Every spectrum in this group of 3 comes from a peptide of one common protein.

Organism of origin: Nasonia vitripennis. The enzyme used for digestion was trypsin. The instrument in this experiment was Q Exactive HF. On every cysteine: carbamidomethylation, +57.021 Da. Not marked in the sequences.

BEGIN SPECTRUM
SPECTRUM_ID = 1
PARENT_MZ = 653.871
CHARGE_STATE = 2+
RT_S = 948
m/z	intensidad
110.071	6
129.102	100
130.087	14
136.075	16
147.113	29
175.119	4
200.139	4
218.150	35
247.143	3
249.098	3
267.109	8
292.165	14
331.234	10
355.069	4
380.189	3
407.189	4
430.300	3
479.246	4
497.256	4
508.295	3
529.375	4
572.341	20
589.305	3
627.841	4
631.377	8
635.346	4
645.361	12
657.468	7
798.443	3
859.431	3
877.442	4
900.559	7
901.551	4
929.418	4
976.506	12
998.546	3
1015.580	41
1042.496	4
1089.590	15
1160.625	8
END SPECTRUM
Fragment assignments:
- y1 +K, 147.113
- y2 +A, 218.150
- y3 +I, 331.234
- y4 +V, 430.300
- y5 +V, 529.375
- y6 +K, 657.468
- y8 +NE, 900.559
- y9 +D, 1015.580
- y9²⁺, 508.295
- y10²⁺ +K, 572.341
- b2 +YK, 292.165
- b3 +D, 407.189
- b7, 877.442
- b8 +V, 976.506
- b9 +I, 1089.590
- b10 +A, 1160.625
- y1-H2O, 129.102
- y1-NH3, 130.087
- y2-H2O, 200.139
- y9-NH3, 998.546
- b7-H2O, 859.431
- p-NH3²⁺, 645.361
- immonium Y, 136.075
Possible identities: {"YKDNEKVVIAK": "99%"}

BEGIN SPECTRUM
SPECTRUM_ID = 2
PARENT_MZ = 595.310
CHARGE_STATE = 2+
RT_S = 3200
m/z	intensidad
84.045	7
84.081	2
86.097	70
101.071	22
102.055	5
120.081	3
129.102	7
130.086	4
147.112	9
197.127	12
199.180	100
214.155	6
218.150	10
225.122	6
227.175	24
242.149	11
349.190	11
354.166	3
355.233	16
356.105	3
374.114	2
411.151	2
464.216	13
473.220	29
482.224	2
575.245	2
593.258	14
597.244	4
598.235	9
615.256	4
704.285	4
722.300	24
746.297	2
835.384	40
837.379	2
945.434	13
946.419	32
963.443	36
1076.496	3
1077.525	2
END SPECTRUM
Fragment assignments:
- y1 +K, 147.112
- y2 +A, 218.150
- y3 +M, 349.190
- y4 +D, 464.216
- y5 +E, 593.258
- y6 +E, 722.300
- y7 +L, 835.384
- y8 +Q, 963.443
- y8²⁺, 482.224
- b2 +LI, 227.175
- b3 +Q, 355.233
- y1-H2O, 129.102
- y1-NH3, 130.086
- y5-H2O, 575.245
- y6-H2O, 704.285
- y8-H2O, 945.434
- y8-NH3, 946.419
- y8-H2O²⁺, 473.220
- a2, 199.180
- int. IQ-CO, 214.155
- int. IQ, 242.149
- immonium E-H2O, 84.045
- immonium K-NH3, 84.081
- immonium L/I, 86.097
- immonium Q, 101.071
- immonium E, 102.055
Possible identities: {"LIQLEEDMAK": "99%"}

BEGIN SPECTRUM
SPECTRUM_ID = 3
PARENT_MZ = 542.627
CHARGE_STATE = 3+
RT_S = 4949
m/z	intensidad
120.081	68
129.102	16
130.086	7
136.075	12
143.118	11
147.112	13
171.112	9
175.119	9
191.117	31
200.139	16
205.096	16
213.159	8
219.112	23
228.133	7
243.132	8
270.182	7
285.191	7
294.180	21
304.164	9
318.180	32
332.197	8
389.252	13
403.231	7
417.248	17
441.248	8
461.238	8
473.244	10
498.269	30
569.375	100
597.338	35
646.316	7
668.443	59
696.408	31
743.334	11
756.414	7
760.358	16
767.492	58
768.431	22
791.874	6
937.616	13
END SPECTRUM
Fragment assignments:
- y1 +K, 147.112
- y2 +F, 294.180
- y3 +F, 441.248
- y4 +G, 498.269
- y5 +V, 597.338
- y6 +V, 696.408
- b2 +AF, 219.112
- b3 +I, 332.197
- b4 +E, 461.238
- b6 +AN, 646.316
- b7 +N, 760.358
- y1-H2O, 129.102
- y1-NH3, 130.086
- b7-NH3, 743.334
- a2, 191.117
- int. VAV, 270.182
- int. VGF, 304.164
- int. VVGF, 403.231
- immonium F, 120.081
Possible identities: {"AFIEANNVAVVGFFK": "99%"}

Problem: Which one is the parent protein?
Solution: Protein disulfide-isomerase (100121753, A0A7M7G6G1).

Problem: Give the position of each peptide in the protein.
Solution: AFIEANNVAVVGFFK (147-161), LIQLEEDMAK (316-325), YKDNEKVVIAK (413-423).

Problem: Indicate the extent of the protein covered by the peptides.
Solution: 36 of 496 amino acid residues (7%).